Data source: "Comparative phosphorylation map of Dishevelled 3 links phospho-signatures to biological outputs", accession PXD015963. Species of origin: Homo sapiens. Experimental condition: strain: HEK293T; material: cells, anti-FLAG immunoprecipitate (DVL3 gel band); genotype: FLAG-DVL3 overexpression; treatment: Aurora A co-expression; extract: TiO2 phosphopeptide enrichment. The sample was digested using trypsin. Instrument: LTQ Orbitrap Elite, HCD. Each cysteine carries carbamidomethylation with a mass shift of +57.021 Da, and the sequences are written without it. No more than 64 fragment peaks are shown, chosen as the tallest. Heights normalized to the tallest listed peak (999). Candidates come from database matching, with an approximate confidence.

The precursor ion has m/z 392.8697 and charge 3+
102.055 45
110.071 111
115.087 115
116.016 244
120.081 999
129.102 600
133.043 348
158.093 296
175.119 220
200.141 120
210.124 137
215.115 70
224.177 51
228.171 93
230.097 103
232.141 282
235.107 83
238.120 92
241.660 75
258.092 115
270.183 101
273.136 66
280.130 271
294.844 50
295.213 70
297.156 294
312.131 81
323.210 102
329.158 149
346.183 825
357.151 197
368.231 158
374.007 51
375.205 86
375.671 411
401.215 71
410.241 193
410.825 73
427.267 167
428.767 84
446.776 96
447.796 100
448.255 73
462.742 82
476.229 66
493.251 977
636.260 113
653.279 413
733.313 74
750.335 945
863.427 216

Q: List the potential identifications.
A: NAKLPCFNGR (confidence 99%)

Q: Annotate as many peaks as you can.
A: F immonium 120.081, C(cam) immonium 133.043, a_2 158.093, y_1 175.119, internal AK 200.141, y_2-NH3 215.115, internal PC-CO 230.097, y_2 232.141, internal PC 258.092, b_3-NH3 297.156, y_3-NH3 329.158, y_3 346.183, y_6²⁺ 375.671, b_4-NH3 410.241, b_4 427.267, y_4-NH3 476.229, y_4 493.251, y_5-NH3 636.260, y_5 653.279, y_6-NH3 733.313, y_6 750.335, y_7 863.427

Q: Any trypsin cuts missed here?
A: n = 1; after K3.